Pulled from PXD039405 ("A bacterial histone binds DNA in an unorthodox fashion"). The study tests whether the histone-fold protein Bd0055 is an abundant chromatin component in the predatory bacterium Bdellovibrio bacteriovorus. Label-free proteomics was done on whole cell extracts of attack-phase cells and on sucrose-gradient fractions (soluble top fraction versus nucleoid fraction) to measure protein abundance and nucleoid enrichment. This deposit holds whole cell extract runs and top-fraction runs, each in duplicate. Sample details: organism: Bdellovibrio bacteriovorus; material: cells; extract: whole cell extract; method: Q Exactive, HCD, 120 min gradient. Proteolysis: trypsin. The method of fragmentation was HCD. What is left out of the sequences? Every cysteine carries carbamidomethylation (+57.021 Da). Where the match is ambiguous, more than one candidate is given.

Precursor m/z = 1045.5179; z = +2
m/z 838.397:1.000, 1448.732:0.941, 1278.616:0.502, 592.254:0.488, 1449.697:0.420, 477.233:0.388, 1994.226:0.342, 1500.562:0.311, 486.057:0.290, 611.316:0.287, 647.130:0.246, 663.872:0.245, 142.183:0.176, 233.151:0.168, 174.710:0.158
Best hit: NTQGAGIGLGHFVFVDEGGSK
Estimated probability: 0.90
Formula: C92H140N26O30; Monoisotopic mass: 2089.0229 Da; Mass error: -0.8 ppm; Species: Bdellovibrio bacteriovorus; Observed mass: 2089.021 Da; Stretches of unproven order: N1-I7, G8-L9, G10-V13, F14-V15, E17-K21
Fragment annotation:
477.233 y5
592.254 y6
838.397 y8
1278.616 y12
1448.732 y14